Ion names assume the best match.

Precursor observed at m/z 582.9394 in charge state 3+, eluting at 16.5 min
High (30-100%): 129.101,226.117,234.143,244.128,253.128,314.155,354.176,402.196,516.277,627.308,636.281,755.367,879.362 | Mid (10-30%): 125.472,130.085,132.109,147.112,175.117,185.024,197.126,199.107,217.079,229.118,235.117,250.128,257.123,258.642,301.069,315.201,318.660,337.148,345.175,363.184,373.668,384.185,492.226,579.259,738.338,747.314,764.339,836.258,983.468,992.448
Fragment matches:
  129.101 y(1)-H2O
  130.085 y(1)-NH3
  147.112 y(1)
  217.079 int(SE)
  226.117 b(2)-H2O
  229.118 int(LD)
  234.143 y(2)
  244.128 b(2)
  250.128 b(5)^2
  257.123 int(QQ)
  314.155 b(6)^2
  345.175 y(3)-H2O
  354.176 int(PQQ)
  363.184 y(3)
  373.668 y(7)-H2O^2
  384.185 b(4)-H2O
  402.196 b(4)
  492.226 y(4)
  579.259 y(5)
  627.308 b(6)
  636.281 y(6)
  738.338 b(7)-NH3
  747.314 y(7)-NH3
  755.367 b(7)
  764.339 y(7)
  879.362 y(8)
  983.468 b(9)
  992.448 y(9)
Best candidate: KDSAPQQLDQGSEESK - 99%
Molecular formula: C70H115N21O31 | Precursor error: -6.0 ppm | Explained intensity: 76% | Bonds covered: 13 of 15 | Protein: Large ribosomal subunit protein uL5 (rplE, A0A0K2G9J7) | Residues the ladder does not order: K1-D2, S3-A4

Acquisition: Sample from Nitrospira moscoviensis. Sample details: run type: fraction series; strain: M-1; genome: NZ_CP011801.1; material: cells; medium: NOB mineral salts medium with nitrite; setting: membrane bioreactor, steady state; extract: soluble protein fraction, high pH reversed-phase fractionated; fraction: high pH fraction 1. Protease: trypsin. Tandem mass spectra were obtained on Q Exactive.